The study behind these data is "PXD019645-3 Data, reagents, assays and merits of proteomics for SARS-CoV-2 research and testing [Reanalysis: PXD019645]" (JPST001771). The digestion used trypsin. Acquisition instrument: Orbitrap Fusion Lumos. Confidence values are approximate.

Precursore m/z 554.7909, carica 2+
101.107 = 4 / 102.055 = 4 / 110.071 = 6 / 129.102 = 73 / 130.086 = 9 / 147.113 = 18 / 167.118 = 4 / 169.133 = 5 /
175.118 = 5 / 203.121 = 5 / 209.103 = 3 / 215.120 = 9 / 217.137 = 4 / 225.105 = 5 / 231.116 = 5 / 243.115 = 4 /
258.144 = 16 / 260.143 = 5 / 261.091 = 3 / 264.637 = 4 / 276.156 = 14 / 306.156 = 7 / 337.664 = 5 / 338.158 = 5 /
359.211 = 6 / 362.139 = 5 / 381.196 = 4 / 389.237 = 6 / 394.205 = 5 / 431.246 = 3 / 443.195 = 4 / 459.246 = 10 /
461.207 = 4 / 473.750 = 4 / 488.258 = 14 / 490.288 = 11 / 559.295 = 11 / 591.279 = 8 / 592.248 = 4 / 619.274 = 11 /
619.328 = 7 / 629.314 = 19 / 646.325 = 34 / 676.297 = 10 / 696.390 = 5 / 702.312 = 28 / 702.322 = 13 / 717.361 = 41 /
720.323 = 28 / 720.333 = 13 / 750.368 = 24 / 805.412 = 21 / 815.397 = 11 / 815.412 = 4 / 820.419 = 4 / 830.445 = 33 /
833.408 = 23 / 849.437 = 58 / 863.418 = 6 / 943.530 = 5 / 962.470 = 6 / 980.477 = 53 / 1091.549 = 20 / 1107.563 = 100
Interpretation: KMVMETIEK
ID confidence: very strong, 99%
Runners-up: nothing close
Intensity explained: 40%; Observed mass: 1107.567 Da; Stretches of unproven order: none
Peak assignments:
101.107 = 4 [a1] / 102.055 = 4 [imm E] / 110.071 = 6 [unassigned] / 129.102 = 73 [y1-H2O] / 130.086 = 9 [y1-NH3] / 147.113 = 18 [y1] / 167.118 = 4 [unassigned] / 169.133 = 5 [unassigned] /
175.118 = 5 [unassigned] / 203.121 = 5 [unassigned] / 209.103 = 3 [unassigned] / 215.120 = 9 [unassigned] / 217.137 = 4 [unassigned] / 225.105 = 5 [unassigned] / 231.116 = 5 [unassigned] / 243.115 = 4 [b2-NH3] /
258.144 = 16 [y2-H2O] / 260.143 = 5 [b2] / 261.091 = 3 [unassigned] / 264.637 = 4 [unassigned] / 276.156 = 14 [y2] / 306.156 = 7 [unassigned] / 337.664 = 5 [unassigned] / 338.158 = 5 [unassigned] /
359.211 = 6 [b3] / 362.139 = 5 [internal MET] / 381.196 = 4 [unassigned] / 389.237 = 6 [y3] / 394.205 = 5 [unassigned] / 431.246 = 3 [unassigned] / 443.195 = 4 [unassigned] / 459.246 = 10 [unassigned] /
461.207 = 4 [internal VMET] / 473.750 = 4 [unassigned] / 488.258 = 14 [unassigned] / 490.288 = 11 [y4] / 559.295 = 11 [unassigned] / 591.279 = 8 [unassigned] / 592.248 = 4 [unassigned] / 619.274 = 11 [unassigned] /
619.328 = 7 [y5] / 629.314 = 19 [unassigned] / 646.325 = 34 [unassigned] / 676.297 = 10 [unassigned] / 696.390 = 5 [unassigned] / 702.312 = 28 [unassigned] / 702.322 = 13 [b6-H2O] / 717.361 = 41 [unassigned] /
720.323 = 28 [unassigned] / 720.333 = 13 [b6] / 750.368 = 24 [y6] / 805.412 = 21 [unassigned] / 815.397 = 11 [unassigned] / 815.412 = 4 [b7-H2O] / 820.419 = 4 [unassigned] / 830.445 = 33 [unassigned] /
833.408 = 23 [unassigned] / 849.437 = 58 [y7] / 863.418 = 6 [unassigned] / 943.530 = 5 [unassigned] / 962.470 = 6 [b8] / 980.477 = 53 [y8] / 1091.549 = 20 [unassigned] / 1107.563 = 100 [unassigned]